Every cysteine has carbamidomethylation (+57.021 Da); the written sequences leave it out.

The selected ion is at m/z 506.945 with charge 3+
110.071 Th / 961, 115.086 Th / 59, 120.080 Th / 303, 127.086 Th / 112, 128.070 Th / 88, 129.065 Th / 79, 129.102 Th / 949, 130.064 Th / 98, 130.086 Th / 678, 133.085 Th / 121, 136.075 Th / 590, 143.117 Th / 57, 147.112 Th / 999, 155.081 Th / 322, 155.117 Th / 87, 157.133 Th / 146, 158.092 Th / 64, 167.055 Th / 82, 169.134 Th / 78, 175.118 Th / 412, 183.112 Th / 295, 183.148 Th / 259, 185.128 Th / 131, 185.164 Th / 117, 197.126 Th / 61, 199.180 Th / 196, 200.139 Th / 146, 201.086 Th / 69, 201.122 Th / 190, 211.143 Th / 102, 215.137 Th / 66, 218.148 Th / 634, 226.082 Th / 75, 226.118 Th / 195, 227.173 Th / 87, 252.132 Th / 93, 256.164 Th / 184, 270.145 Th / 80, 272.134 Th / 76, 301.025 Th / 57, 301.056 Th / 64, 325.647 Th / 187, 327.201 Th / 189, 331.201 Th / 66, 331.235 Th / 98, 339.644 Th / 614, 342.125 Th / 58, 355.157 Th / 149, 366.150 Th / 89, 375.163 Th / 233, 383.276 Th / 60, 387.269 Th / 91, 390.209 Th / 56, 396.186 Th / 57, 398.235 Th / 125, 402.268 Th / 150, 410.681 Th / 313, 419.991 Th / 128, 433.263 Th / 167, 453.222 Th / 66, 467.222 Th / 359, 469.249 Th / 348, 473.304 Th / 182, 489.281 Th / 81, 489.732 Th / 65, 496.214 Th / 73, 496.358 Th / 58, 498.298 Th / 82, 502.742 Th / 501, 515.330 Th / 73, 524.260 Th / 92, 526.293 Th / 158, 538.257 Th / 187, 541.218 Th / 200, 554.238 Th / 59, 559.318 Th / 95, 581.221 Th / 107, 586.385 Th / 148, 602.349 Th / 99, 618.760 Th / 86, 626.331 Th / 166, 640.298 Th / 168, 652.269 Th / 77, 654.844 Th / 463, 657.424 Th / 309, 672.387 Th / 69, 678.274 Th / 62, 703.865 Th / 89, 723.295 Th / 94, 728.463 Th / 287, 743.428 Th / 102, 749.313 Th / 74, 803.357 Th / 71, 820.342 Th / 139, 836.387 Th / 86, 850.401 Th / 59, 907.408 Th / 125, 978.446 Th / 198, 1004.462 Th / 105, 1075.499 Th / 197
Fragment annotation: 147.11: y1, 110.07: imm. H, 129.10: y1-H2O, 130.09: y1-NH3, 218.15: y2, 654.84: y14++, 467.22: b10++, 469.25: y15+++, 657.42: y7, 728.46: y8, 183.15: a2, 541.22: internal PGAEGE, 226.12: internal PGA, 201.12: y2-NH3, 327.20: internal AALA, 256.16: internal AAL, 473.30: y5, 433.26: y9++, 626.33: y13++, 526.29: y11++, 402.27: y4, 355.16: internal PGAE, 586.39: y6, 200.14: y2-H2O, 211.14: b2, 331.24: y3, 396.19: b8++
Candidate: LPGAEGEHAALAALAK
ID confidence: almost certain
Calculated monoisotopic mass: 1517.8202 Da; Share of listed intensity explained: 48%; Bond coverage: 13 of 15; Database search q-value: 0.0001; Order taken from the database: A4-E5, G6-E7

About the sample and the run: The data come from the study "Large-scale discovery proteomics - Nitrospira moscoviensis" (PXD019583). The sample material stems from Nitrospira moscoviensis. Recorded for this sample: run type: fraction series; strain: M-1; genome: NZ_CP011801.1; material: cells; medium: NOB mineral salts medium with nitrite; setting: membrane bioreactor, steady state; extract: soluble protein fraction, high pH reversed-phase fractionated; fraction: high pH fraction 4. enzyme=trypsin. The mass spectrometer used for acquisition was Q Exactive.